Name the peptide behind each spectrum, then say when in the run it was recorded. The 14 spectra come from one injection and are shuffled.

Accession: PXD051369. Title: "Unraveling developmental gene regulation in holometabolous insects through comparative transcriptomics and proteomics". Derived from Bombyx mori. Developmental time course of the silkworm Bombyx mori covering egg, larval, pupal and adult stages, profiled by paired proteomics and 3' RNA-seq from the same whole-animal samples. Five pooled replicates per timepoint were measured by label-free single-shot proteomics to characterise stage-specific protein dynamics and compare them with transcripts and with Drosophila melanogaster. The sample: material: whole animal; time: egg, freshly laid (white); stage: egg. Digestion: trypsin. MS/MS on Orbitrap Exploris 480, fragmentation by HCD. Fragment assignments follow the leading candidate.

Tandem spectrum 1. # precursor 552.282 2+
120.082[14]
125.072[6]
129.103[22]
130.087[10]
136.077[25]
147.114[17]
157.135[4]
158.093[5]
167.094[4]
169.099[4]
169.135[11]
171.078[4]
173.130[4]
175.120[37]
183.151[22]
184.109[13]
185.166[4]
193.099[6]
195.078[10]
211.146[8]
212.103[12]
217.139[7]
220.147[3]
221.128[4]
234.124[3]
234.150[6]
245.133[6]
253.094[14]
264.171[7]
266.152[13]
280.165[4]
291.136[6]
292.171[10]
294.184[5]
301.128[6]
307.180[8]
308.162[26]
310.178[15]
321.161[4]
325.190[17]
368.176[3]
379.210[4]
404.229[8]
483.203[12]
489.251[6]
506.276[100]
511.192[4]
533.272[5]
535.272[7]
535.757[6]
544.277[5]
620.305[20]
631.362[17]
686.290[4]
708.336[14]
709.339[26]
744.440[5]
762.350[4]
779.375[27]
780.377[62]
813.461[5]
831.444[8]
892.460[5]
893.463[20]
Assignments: y1 175.120, y4 506.276, y6 708.336, y7 779.375, y8 892.460, b2 212.103, b3 325.190, y1-NH3 158.093, y2-NH3 321.161, y4-NH3 489.251, y7-NH3 762.350, b2-NH3 195.078, b3-H2O 307.180, b3-NH3 308.162, a2 184.109, imm Y 136.077
Possible identities:
1. NPIASDPAYR (confidence 99%)
RT: 45.1 min

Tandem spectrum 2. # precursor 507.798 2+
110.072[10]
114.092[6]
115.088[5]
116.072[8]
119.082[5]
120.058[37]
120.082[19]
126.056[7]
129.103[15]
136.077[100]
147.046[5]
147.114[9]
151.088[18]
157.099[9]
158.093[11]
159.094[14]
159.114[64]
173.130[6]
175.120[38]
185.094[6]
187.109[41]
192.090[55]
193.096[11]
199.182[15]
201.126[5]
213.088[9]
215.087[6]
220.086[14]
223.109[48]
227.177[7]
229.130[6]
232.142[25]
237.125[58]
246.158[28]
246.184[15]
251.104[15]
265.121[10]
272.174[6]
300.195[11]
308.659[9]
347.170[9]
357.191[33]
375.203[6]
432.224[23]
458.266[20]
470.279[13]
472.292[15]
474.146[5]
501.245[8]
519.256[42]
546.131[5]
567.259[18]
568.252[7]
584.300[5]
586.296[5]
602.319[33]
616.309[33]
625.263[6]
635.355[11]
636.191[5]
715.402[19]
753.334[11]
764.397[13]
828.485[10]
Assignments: y1 147.114, y2 246.184, y4 458.266, y6 602.319, y7 715.402, y8 828.485, b2 187.109, b3 300.195, y1-H2O 129.103, y6-H2O 584.300, a2 159.114
Possible identities:
1. SVLLGSPDVK (confidence 99%)
RT: 63.1 min

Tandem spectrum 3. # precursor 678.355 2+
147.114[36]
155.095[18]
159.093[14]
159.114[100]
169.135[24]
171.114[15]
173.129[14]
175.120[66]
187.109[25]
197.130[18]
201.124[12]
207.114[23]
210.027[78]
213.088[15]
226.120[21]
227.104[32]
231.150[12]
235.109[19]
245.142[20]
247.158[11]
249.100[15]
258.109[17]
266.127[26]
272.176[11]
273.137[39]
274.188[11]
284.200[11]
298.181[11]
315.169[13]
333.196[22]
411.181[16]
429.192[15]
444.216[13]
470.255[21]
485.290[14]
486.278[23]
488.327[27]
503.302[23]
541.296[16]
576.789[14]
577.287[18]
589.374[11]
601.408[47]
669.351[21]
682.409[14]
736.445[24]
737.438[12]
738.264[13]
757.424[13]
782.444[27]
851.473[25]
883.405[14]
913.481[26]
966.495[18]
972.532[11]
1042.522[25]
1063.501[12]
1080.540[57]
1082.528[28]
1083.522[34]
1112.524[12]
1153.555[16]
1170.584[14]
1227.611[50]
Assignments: y1 175.120, y2 274.188, y4 488.327, y5 589.374, y6 736.445, y7 851.473, y8 966.495, y9 1080.540, y10 1227.611, b9 1082.528, y9-NH3 1063.501, parent-H2O(2+) 669.351, b9 M+1 1083.522
Possible identities:
1. KFNDDFTLTVR (confidence 99%)
RT: 77.0 min

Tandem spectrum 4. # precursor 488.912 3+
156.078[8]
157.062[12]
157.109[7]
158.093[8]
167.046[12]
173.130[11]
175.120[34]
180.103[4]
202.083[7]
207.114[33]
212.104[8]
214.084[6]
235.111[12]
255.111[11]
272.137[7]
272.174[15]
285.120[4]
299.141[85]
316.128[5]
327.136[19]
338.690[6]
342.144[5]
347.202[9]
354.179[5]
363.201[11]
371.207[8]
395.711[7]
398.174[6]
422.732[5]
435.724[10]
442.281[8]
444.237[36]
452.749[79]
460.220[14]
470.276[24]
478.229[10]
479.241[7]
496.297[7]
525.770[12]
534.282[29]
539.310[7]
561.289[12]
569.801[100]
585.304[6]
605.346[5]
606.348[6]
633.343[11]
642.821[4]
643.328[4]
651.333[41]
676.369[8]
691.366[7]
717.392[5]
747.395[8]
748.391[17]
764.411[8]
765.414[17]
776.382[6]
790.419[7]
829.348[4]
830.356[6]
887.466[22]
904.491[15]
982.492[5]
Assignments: y1 175.120, y2 272.174, y5(2+) 347.202, y7 904.491, y7(2+) 452.749, y8(2+) 534.282, y9(2+) 569.801, y10(2+) 651.333, b2 327.136, b3 398.174, y1-H2O 157.109, y1-NH3 158.093, y4-NH3 539.310, y5-NH3 676.369, y5-NH3(2+) 338.690, y6-NH3 790.419, y6-NH3(2+) 395.711, y7-NH3 887.466, y7-NH3(2+) 444.237, y8-NH3(2+) 525.770, y9-NH3(2+) 561.289, y10-NH3(2+) 642.821, a2 299.141, YA-CO internal 207.114, PN internal 212.104, YA internal 235.111, y10-NH3(2+) M+1 643.328
Possible identities:
1. YYAYPNHQRPR (confidence 99%)
RT: 30.0 min

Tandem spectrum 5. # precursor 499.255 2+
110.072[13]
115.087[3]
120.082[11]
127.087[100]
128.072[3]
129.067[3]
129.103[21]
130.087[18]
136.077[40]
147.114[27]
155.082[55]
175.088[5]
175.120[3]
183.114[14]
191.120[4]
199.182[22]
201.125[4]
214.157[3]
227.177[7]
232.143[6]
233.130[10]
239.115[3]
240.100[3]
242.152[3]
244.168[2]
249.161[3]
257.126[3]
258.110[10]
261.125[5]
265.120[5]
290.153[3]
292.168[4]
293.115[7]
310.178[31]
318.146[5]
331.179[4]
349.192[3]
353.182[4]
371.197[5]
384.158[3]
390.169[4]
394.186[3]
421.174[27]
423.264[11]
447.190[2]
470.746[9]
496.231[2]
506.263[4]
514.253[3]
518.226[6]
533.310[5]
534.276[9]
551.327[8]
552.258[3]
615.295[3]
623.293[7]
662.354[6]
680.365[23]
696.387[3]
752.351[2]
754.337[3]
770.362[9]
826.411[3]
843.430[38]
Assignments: y1 147.114, y2 310.178, y3 423.264, y4 551.327, y5 680.365, y6 843.430, y7(2+) 470.746, b2 155.082, b3 318.146, b4 447.190, y1-H2O 129.103, y1-NH3 130.087, y2-H2O 292.168, y4-H2O 533.310, y5-H2O 662.354, y6-NH3 826.411, a2 127.087, a3 290.153, QI-CO internal 214.157, PY-CO internal 233.130, EQ-H2O internal 240.100, QI internal 242.152, EQ internal 258.110, PY internal 261.125, YE-CO internal 265.120, YE internal 293.115, EQI-H2O internal 353.182, EQI internal 371.197, PYE internal 390.169, YEQ internal 421.174, PYEQ internal 518.226, imm Y 136.077
Possible identities:
1. GPYEQIYK (confidence 99%)
RT: 49.8 min

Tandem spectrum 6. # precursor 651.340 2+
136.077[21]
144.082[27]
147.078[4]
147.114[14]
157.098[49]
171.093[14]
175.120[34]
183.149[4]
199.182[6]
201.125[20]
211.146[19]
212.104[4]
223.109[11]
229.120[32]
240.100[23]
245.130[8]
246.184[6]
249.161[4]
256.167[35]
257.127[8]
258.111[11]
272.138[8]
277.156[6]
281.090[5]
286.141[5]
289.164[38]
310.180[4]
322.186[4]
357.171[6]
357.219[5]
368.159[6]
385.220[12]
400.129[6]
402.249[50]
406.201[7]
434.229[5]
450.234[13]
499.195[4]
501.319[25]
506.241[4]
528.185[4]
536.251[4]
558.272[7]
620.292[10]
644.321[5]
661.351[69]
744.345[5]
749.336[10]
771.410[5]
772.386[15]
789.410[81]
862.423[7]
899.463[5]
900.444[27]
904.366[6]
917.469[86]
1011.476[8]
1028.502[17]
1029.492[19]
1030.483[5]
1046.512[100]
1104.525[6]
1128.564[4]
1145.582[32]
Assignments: y1 175.120, y2 289.164, y3 402.249, y4 501.319, y5 661.351, y6 789.410, y7 917.469, y8 1046.512, y9 1145.582, b2 157.098, b3 256.167, y2-NH3 272.138, y3-NH3 385.220, y5-NH3 644.321, y6-NH3 772.386, y7-NH3 900.444, y8-H2O 1028.502, y8-NH3 1029.492, y9-NH3 1128.564, VE-CO internal 201.125, VE internal 229.120, EQ-H2O internal 240.100, QQ internal 257.127, EQ internal 258.111
Possible identities:
1. GVVEQQC(cam)VLNR (confidence 99%)
RT: 50.4 min

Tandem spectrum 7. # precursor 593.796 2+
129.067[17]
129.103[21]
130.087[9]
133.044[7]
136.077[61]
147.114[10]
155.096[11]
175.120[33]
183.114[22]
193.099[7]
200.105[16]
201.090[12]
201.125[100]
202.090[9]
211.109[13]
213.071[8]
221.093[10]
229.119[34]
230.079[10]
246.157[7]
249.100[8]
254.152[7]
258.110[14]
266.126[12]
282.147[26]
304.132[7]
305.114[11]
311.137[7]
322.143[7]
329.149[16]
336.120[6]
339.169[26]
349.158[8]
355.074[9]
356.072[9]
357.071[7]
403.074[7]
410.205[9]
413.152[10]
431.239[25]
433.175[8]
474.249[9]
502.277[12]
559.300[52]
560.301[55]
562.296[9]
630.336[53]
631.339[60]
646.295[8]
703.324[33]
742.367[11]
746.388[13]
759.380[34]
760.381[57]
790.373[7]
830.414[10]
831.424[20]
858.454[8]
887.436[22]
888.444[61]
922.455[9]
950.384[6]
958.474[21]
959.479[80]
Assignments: y1 175.120, y2 246.157, y5 431.239, y6 502.277, y7 559.300, y8 630.336, y9 759.380, y10 830.414, y11 887.436, y12 958.474, b2 229.119, b2-H2O 211.109, b3-H2O 282.147, b4-H2O 339.169, b5-H2O 410.205, a2 201.125, AGA internal 200.105, GAE internal 258.110, AGAE internal 329.149
Possible identities:
1. EVAGAEAGAGGAAR (confidence 99%)
RT: 26.8 min

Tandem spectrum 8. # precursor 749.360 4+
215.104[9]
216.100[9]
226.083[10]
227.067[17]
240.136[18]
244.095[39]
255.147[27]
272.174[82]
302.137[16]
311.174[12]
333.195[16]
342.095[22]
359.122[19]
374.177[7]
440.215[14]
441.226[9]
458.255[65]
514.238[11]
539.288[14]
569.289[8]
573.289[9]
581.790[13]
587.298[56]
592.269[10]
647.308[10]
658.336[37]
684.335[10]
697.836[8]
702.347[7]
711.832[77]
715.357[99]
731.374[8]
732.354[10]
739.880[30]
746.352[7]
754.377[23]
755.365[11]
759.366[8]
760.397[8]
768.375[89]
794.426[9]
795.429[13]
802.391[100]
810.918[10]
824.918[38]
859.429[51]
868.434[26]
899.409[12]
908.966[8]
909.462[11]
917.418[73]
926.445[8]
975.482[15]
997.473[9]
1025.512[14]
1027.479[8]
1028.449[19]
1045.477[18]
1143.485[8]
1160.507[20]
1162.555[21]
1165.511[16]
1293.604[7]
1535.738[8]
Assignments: y2 272.174, y3 458.255, y4 587.298, y5 658.336, y6 715.357, y7 802.391, y8 917.418, y9 1045.477, y10 1160.507, b2 240.136, b3 311.174, b4 440.215, b5 539.288, b6 702.347, b8 926.445, b9 1025.512, b10(2+) 581.790, b11 1293.604, b11(2+) 647.308, b12(2+) 711.832, b13 1535.738, b13(2+) 768.375, b14(2+) 824.918, b15(2+) 868.434, b17(2+) 975.482, y2-NH3 255.147, y3-NH3 441.226, y4-H2O 569.289, y8-H2O 899.409, y9-NH3 1028.449, y9-H2O(2+) 514.238, y10-NH3 1143.485, b6-H2O 684.335, b13-H2O(2+) 759.366, b15-H2O(2+) 859.429, b16-H2O(2+) 908.966, b16-NH3(2+) 909.462, VD internal 215.104, SGA internal 216.100, DQ internal 244.095, SVD internal 302.137, DQD internal 359.122, MEL internal 374.177
Possible identities:
1. (pyro)-QKAEVYSHVHMELISVDQDSGAEWPR (confidence 99%)
RT: 94.5 min

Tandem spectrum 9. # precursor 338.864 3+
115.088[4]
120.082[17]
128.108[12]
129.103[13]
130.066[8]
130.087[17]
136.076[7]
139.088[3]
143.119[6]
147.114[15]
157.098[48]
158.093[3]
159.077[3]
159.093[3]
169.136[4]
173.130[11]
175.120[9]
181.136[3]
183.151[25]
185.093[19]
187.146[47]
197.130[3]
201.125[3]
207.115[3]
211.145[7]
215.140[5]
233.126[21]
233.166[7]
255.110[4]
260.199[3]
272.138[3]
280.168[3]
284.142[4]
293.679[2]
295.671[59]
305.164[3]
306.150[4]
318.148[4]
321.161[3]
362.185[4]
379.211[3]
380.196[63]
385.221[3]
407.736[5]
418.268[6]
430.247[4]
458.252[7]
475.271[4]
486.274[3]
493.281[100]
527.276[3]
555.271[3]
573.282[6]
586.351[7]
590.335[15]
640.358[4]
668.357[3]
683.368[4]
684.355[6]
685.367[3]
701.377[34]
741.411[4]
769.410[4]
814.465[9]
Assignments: y1 147.114, y3 430.247, y4 586.351, y4(2+) 293.679, y5 701.377, y6 814.465, y6(2+) 407.736, b2 201.125, y1-H2O 129.103, y1-NH3 130.087, y3-NH3(2+) 207.115, y5-H2O 683.368, y5-NH3 684.355, a2 173.130, imm W 159.093
Possible identities:
1. VTLDRPWK (confidence 99%)
RT: 53.4 min

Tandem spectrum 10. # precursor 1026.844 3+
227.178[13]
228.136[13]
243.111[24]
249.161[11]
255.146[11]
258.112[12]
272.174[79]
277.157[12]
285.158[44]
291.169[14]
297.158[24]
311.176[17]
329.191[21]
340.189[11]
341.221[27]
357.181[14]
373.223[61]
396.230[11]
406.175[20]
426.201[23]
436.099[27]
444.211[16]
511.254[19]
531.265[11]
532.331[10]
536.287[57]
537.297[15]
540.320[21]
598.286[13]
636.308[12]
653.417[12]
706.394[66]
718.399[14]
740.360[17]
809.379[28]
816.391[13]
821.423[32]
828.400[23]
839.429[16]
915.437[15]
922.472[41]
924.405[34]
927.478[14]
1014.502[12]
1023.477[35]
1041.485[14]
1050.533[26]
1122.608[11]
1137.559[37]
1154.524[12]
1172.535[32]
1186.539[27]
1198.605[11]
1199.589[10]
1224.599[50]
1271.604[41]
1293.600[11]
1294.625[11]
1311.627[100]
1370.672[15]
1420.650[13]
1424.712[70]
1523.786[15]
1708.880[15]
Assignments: y2 272.174, y3 373.223, y4 536.287, y6 706.394, y7 821.423, y8 922.472, y9 1050.533, y10 1137.559, y11 1224.599, y12 1311.627, y13 1424.712, y14 1523.786, y16 1708.880, b3 258.112, b4 357.181, b5 444.211, b8 740.360, b9 839.429, b11 1041.485, b12 1172.535, b13 1271.604, b14 1370.672, y2-NH3 255.146, b5-H2O 426.201, b11-H2O 1023.477, b12-H2O 1154.524, QV internal 228.136, IY-CO internal 249.161, IY internal 277.157, VGQ internal 285.158, PAQ internal 297.158, QVI internal 341.221, PAQV internal 396.230, PAQVD internal 511.254, PAQVDS internal 598.286
Possible identities:
1. EAGVSPAQVDSMVVGQVISSSQTDGIYTPR (confidence 98%)
RT: 111.3 min

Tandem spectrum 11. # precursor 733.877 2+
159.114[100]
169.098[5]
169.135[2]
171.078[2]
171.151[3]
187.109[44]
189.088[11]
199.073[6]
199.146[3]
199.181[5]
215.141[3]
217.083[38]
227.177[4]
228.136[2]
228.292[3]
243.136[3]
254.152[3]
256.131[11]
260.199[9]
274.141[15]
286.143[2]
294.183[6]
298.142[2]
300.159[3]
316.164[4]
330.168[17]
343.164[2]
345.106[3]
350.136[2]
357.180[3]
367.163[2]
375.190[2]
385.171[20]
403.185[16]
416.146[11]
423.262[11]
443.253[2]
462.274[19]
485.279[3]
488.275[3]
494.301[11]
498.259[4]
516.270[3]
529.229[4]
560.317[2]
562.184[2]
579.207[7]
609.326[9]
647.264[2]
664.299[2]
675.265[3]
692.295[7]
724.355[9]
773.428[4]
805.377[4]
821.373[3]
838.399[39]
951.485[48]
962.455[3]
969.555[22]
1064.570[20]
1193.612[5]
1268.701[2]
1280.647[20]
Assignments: y2 260.199, y3 423.262, y4 494.301, y5 609.326, y6 724.355, y7 838.399, y8 951.485, y9 1064.570, y10 1193.612, y11 1280.647, b2 187.109, b3 274.141, b4 403.185, b5 516.270, y7-NH3 821.373, b2-H2O 169.098, b3-H2O 256.131, b4-H2O 385.171, b5-H2O 498.259, a2 159.114, a4 375.190, a5 488.275, SE-CO internal 189.088, SE-H2O internal 199.073, II-CO internal 199.181, EI-CO internal 215.141, SE internal 217.083, II internal 227.177, IN internal 228.136, EI internal 243.136, SEI internal 330.168, IND internal 343.164, NDD internal 345.106, DAY internal 350.136, NDDA internal 416.146, SEII internal 443.253
Possible identities:
1. SVSEIINDDAYLK (confidence 99%)
RT: 85.4 min

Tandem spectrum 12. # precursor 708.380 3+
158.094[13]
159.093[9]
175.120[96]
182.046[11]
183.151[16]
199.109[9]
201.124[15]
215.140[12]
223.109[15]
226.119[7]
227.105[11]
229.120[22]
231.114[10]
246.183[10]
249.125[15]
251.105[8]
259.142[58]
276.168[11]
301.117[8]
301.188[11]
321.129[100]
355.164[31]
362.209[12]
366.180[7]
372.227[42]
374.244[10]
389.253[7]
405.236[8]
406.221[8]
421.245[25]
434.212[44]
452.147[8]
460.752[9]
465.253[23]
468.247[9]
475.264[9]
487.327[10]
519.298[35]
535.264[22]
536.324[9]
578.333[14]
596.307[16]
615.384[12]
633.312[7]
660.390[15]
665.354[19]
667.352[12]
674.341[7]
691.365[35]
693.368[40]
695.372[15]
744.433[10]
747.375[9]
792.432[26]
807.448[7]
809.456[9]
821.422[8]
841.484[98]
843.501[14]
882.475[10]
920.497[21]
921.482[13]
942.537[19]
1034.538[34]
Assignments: y2 246.183, y3 374.244, y4 487.327, y5 615.384, y6 744.433, y7 841.484, y7(2+) 421.245, y8 942.537, b2 229.120, b4 465.253, b5 578.333, b6 693.368, b7 792.432, b8 920.497, b8(2+) 460.752, b9 1034.538, y14-NH3(2+) 821.422, b11-NH3(2+) 633.312, a2 201.124, PEQ internal 355.164, EVH internal 366.180, PEQI internal 468.247, PEQIQ internal 596.307
Possible identities:
1. VEVHLDVQNFTPEQIQVK (confidence 99%)
RT: 97.8 min

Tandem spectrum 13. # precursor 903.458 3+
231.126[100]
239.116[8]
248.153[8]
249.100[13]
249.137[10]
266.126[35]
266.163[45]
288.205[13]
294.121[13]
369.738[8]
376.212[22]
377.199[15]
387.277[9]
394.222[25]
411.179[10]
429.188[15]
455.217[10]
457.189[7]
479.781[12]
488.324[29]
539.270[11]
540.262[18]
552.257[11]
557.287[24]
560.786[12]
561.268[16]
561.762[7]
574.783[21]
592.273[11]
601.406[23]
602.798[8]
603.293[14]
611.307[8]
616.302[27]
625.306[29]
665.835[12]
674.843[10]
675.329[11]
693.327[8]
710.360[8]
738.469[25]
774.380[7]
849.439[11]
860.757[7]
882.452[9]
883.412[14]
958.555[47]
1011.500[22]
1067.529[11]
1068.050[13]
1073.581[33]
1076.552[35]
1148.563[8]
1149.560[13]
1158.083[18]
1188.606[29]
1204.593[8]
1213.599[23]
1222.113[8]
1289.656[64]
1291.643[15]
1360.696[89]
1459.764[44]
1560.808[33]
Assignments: y2 288.205, y3 387.277, y4 488.324, y5 601.406, y6 738.469, y6(2+) 369.738, y8 958.555, y8(2+) 479.781, y9 1073.581, y10 1188.606, y11 1289.656, y12 1360.696, y13 1459.764, y14 1560.808, y15(2+) 849.439, y19(2+) 1076.552, y20(2+) 1158.083, y21(2+) 1222.113, y22(3+) 860.757, b2 266.163, b3 394.222, b4 557.287, b7 882.452, b8 1011.500, b9 1148.563, b9(2+) 574.783, b10(2+) 625.306, b11(2+) 674.843, b12(2+) 710.360, y19-H2O(2+) 1067.529, y20-NH3(2+) 1149.560, y21-NH3(2+) 1213.599, b2-H2O 248.153, b2-NH3 249.137, b3-H2O 376.212, b3-NH3 377.199, b4-NH3 540.262, b10-H2O(2+) 616.302, b11-H2O(2+) 665.835, HT internal 239.116, HQ internal 266.126, PVEE internal 455.217, PVEEH internal 592.273, PVEEHT internal 693.327
Possible identities:
1. KHQYPVEEHTVATDDGYHLTVLR (confidence 98%)
RT: 64.3 min

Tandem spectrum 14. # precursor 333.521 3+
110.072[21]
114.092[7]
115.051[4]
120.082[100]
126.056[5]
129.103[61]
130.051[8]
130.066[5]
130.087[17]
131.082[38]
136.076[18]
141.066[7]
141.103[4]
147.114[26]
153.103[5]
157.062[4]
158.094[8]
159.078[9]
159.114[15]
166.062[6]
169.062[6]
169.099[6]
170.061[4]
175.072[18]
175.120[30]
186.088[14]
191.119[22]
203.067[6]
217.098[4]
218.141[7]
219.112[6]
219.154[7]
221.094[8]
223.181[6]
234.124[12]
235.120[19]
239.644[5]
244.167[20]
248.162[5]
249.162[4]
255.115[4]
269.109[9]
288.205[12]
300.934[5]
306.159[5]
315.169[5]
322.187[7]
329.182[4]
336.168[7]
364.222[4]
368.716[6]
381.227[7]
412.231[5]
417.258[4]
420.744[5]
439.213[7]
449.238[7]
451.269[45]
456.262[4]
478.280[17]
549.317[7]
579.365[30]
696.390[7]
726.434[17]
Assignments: y1 175.120, y2 288.205, y3 451.269, y4 579.365, y5 726.434, y6(2+) 420.744, y7(2+) 456.262, b2 159.078, y1-NH3 158.094, y6-NH3(2+) 412.231, b2-H2O 141.066, a2 131.082, AN internal 186.088, imm F 120.082, imm Y 136.076
Possible identities:
1. SANFKYIR (confidence 99%)
RT: 44.4 min